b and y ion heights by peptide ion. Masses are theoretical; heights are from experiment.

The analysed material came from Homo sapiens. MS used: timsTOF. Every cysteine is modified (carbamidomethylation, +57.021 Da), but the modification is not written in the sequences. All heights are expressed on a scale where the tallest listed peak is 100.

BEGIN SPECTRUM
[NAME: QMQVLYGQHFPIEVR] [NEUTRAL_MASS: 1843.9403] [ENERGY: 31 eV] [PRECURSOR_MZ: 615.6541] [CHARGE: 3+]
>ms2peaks
260.106 (17%) b(2); 274.187 (55%) y(2); 388.165 (36%) b(3); 403.230 (29%) y(3); 449.251 (75%) y(7)++; 487.233 (35%) b(4); 541.791 (53%) y(9)++; 600.317 (36%) b(5); 613.367 (79%) y(5); 623.322 (100%) y(10)++
679.864 (69%) y(11)++; 729.399 (26%) y(12)++; 760.435 (19%) y(6); 786.387 (39%) b(13)++; 793.428 (27%) y(13)++; 820.402 (16%) b(7); 897.494 (14%) y(7); 1082.574 (24%) y(9); 1085.520 (21%) b(9); 1245.637 (13%) y(10)
1571.767 (17%) b(13)
END SPECTRUM

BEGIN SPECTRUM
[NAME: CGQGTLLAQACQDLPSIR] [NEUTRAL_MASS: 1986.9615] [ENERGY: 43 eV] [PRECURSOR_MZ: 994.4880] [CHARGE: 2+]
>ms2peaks
346.118 (100%) b(3); 472.288 (22%) y(4); 504.187 (48%) b(5); 585.372 (32%) y(5); 617.271 (43%) b(6); 700.399 (33%) y(6); 730.355 (36%) b(7); 801.392 (66%) b(8); 929.451 (43%) b(9); 988.488 (41%) y(8)
1000.488 (31%) b(10); 1059.525 (24%) y(9); 1187.584 (21%) y(10); 1258.621 (15%) y(11); 1371.705 (24%) y(12)
END SPECTRUM

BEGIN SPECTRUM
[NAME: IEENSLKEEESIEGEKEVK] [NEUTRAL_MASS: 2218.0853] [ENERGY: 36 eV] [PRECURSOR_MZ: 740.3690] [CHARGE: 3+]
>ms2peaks
243.134 (14%) b(2); 246.181 (22%) y(2); 372.177 (26%) b(3); 375.224 (8%) y(3); 407.719 (24%) b(7)++; 409.716 (45%) y(7)++; 466.258 (32%) y(8)++; 503.319 (20%) y(4); 509.774 (15%) y(9)++; 573.251 (26%) b(5)
601.283 (39%) b(10)++; 632.361 (20%) y(5); 644.799 (30%) b(11)++; 686.336 (18%) b(6); 689.383 (68%) y(6); 701.341 (16%) b(12)++; 818.425 (21%) y(7); 823.928 (21%) y(14)++; 931.509 (37%) y(8); 943.473 (15%) b(8)
987.463 (48%) b(17)++; 988.987 (100%) y(17)++; 1018.542 (11%) y(9); 1036.997 (15%) b(18)++; 1053.508 (16%) y(18)++; 1072.516 (15%) b(9); 1147.584 (15%) y(10); 1201.558 (12%) b(10); 1276.627 (13%) y(11); 1288.590 (17%) b(11)
1401.674 (25%) b(12)
END SPECTRUM

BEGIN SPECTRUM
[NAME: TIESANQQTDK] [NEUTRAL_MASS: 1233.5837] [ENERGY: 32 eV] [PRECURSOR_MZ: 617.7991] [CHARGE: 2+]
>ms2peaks
215.139 (13%) b(2); 262.140 (9%) y(2); 344.182 (10%) b(3); 363.187 (10%) y(3); 431.214 (10%) b(4); 491.246 (21%) y(4); 502.251 (14%) b(5); 616.294 (14%) b(6); 619.305 (5%) y(5); 733.348 (26%) y(6)
804.385 (29%) y(7); 891.417 (54%) y(8); 1020.459 (100%) y(9); 1133.543 (13%) y(10)
END SPECTRUM

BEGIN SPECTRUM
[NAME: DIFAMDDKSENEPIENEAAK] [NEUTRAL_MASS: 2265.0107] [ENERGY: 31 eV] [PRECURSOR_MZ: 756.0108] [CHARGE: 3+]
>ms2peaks
229.118 (43%) b(2); 331.161 (34%) y(6)++; 376.187 (52%) b(3); 418.230 (35%) y(4); 436.230 (92%) y(8)++; 447.224 (48%) b(4); 500.751 (47%) y(9)++; 532.273 (22%) y(5); 557.772 (37%) y(10)++; 578.264 (37%) b(5)
633.769 (41%) b(11)++; 661.315 (24%) y(6); 693.291 (22%) b(6); 698.290 (58%) b(12)++; 746.817 (36%) b(13)++; 774.399 (30%) y(7); 787.371 (23%) y(14)++; 803.359 (33%) b(14)++; 808.318 (16%) b(7); 844.884 (68%) y(15)++
871.452 (79%) y(8); 910.404 (57%) y(16)++; 936.413 (12%) b(8); 945.923 (50%) y(17)++; 989.423 (27%) b(17)++; 1000.495 (19%) y(9); 1019.457 (100%) y(18)++; 1114.537 (16%) y(10); 1152.488 (26%) b(10); 1266.531 (18%) b(11)
1330.612 (25%) y(12); 1395.573 (42%) b(12)
END SPECTRUM

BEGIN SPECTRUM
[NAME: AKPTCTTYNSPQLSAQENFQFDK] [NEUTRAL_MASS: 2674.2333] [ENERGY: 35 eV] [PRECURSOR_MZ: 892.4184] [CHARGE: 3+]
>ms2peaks
262.140 (37%) y(2); 409.208 (31%) y(3); 537.267 (19%) y(4); 562.756 (52%) b(10)++; 607.278 (100%) y(10)++; 663.820 (81%) y(11)++; 675.311 (51%) b(12)++; 684.335 (35%) y(5); 731.853 (36%) b(13)++; 760.366 (24%) b(7)
775.369 (54%) b(14)++; 776.376 (53%) y(13)++; 798.378 (55%) y(6); 819.892 (27%) y(14)++; 876.913 (54%) y(15)++; 923.429 (24%) b(8); 927.421 (52%) y(7); 939.439 (46%) b(17)++; 1037.472 (24%) b(9); 1055.479 (44%) y(8)
1124.504 (28%) b(10); 1126.516 (24%) y(9); 1134.024 (40%) b(20)++; 1213.548 (29%) y(10); 1238.558 (48%) y(21)++; 1265.071 (57%) b(22)++; 1326.632 (31%) y(11); 1349.615 (19%) b(12); 1454.691 (42%) y(12); 1462.699 (17%) b(13)
END SPECTRUM

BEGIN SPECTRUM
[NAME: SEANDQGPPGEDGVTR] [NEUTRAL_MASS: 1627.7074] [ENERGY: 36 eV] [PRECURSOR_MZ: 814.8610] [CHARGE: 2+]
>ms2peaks
276.167 (26%) y(2); 288.119 (36%) b(3); 375.235 (29%) y(3); 402.162 (31%) b(4); 432.257 (27%) y(4); 517.189 (39%) b(5); 547.283 (71%) y(5); 645.247 (29%) b(6); 676.326 (50%) y(6); 702.269 (54%) b(7)
733.348 (40%) y(7); 799.322 (38%) b(8); 830.400 (22%) y(8); 927.453 (51%) y(9); 984.474 (100%) y(10); 1082.438 (24%) b(11); 1112.533 (38%) y(11); 1197.465 (26%) b(12); 1227.560 (25%) y(12); 1341.603 (26%) y(13)
1454.603 (21%) b(15)
END SPECTRUM

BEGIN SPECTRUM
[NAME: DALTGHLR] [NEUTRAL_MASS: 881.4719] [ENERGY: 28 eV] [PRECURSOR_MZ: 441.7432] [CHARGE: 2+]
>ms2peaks
288.203 (20%) y(2); 300.155 (26%) b(3); 401.203 (19%) b(4); 425.262 (28%) y(3); 458.225 (17%) b(5); 482.283 (100%) y(4); 583.331 (53%) y(5); 595.283 (18%) b(6); 696.415 (64%) y(6); 708.367 (26%) b(7)
767.452 (12%) y(7)
END SPECTRUM

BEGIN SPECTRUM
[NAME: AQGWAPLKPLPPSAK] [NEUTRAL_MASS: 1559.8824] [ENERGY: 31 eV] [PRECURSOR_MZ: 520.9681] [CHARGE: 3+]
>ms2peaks
250.147 (25%) y(5)++; 257.124 (58%) b(3); 402.235 (25%) y(4); 419.263 (60%) y(8)++; 443.204 (34%) b(4); 475.805 (68%) y(9)++; 499.287 (90%) y(5); 514.241 (17%) b(5); 524.332 (90%) y(10)++; 559.850 (52%) y(11)++
612.372 (33%) y(6); 681.401 (100%) y(13)++; 709.424 (83%) y(7); 745.430 (61%) y(14)++; 837.519 (23%) y(8); 950.603 (51%) y(9); 1047.656 (38%) y(10); 1118.693 (40%) y(11)
END SPECTRUM

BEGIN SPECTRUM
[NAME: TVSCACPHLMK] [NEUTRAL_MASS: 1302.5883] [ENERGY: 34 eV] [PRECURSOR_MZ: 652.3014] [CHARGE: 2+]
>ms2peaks
278.153 (61%) y(2); 391.237 (41%) y(3); 528.296 (32%) y(4); 625.349 (57%) y(5); 776.307 (31%) b(7); 785.380 (100%) y(6); 856.417 (28%) y(7); 1016.447 (83%) y(8); 1103.479 (93%) y(9); 1202.548 (55%) y(10)
END SPECTRUM

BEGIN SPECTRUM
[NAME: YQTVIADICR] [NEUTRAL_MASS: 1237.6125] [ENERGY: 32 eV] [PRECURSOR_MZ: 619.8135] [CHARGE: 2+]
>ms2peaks
292.129 (66%) b(2); 335.150 (42%) y(2); 393.177 (80%) b(3); 448.234 (49%) y(3); 492.245 (17%) b(4); 563.261 (23%) y(4); 605.329 (37%) b(5); 634.298 (44%) y(5); 676.366 (23%) b(6); 747.382 (100%) y(6)
846.450 (65%) y(7); 904.477 (15%) b(8); 947.498 (48%) y(8); 1075.556 (34%) y(9)
END SPECTRUM

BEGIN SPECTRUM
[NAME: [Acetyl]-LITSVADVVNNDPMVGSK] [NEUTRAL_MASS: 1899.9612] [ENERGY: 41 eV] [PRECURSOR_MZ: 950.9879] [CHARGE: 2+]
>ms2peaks
269.186 (44%) b(2); 291.166 (42%) y(3); 370.234 (87%) b(3); 390.235 (35%) y(4); 457.266 (28%) b(4); 556.334 (44%) b(5); 618.328 (57%) y(6); 627.371 (50%) b(6); 733.355 (31%) y(7); 742.398 (17%) b(7)
841.467 (44%) b(8); 847.398 (100%) y(8); 940.535 (22%) b(9); 961.441 (43%) y(9); 1060.509 (62%) y(10); 1159.578 (56%) y(11); 1274.604 (27%) y(12); 1345.642 (44%) y(13); 1632.790 (21%) y(16)
END SPECTRUM

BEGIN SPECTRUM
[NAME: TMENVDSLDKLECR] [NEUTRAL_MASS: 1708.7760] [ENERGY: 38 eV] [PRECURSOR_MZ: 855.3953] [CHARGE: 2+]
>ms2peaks
335.150 (39%) y(2); 362.138 (61%) b(3); 476.181 (62%) b(4); 575.249 (100%) b(5); 577.276 (74%) y(4); 690.276 (60%) b(6); 777.308 (43%) b(7); 820.398 (28%) y(6); 890.392 (49%) b(8); 933.482 (70%) y(7)
1005.419 (26%) b(9); 1020.514 (32%) y(8); 1135.541 (24%) y(9); 1375.641 (58%) b(12)
END SPECTRUM